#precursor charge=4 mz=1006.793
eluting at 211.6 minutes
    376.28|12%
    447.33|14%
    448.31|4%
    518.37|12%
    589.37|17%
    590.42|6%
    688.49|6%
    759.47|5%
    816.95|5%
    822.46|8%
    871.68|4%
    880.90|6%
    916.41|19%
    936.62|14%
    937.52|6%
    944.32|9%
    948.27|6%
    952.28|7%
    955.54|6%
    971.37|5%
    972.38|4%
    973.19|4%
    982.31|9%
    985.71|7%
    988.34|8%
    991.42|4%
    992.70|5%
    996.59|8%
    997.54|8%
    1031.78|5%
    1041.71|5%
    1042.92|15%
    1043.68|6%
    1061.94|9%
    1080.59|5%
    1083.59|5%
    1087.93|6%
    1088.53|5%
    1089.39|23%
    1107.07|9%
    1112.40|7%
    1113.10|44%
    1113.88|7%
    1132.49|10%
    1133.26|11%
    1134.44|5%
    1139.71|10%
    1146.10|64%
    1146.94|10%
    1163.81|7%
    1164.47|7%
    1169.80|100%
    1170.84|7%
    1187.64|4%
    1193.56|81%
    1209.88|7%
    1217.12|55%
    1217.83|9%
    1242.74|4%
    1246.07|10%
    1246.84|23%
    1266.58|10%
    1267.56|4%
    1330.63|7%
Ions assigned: 376.28 is y1 | 447.33 is y2 | 518.37 is y3 | 589.37 is y4 | 688.49 is y5 | 759.47 is y6 | 1209.88 is y19 2+ | 1266.58 is y20 2+ | 822.46 is b5 | 936.62 is b6 | 1132.49 is b19 2+ | 1246.07 is b21 2+ | 1187.64 is b20-H2O 2+ | 448.31 is y2 13C | 937.52 is b6 13C
Sequence: [TMT6plex]-TYNTINPTDGSVIC[Carbamidomethyl]QVSLAQVSDVDK[TMT6plex]AVAAAK[TMT6plex] via the M+1 peak [35%] / [TMT6plex]-TYNTINPTDGSVIC[Carbamidomethyl]QVSLAQ[Deamidated]VSDVDK[TMT6plex]AVAAAK[TMT6plex] [20%] / [TMT6plex]-TYNTINPTDGSVIC[Carbamidomethyl]Q[Deamidated]VSLAQVSDVDK[TMT6plex]AVAAAK[TMT6plex] [10%] / [TMT6plex]-TYNTIN[Deamidated]PTDGSVIC[Carbamidomethyl]QVSLAQVSDVDK[TMT6plex]AVAAAK[TMT6plex] [10%]

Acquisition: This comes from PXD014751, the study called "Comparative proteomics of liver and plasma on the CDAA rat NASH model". Sample organism: Rattus norvegicus. Recorded for this sample: strain: Han Wistar (RjHan:WI); time: 12 weeks on diet; diet: CDAA and CSAA animals mixed in one TMT plex. The proteins were cleaved with trypsin. MS instrument: Orbitrap Fusion Lumos | fragmentation: CID. Fragment m/z values are accurate only to about 0.5.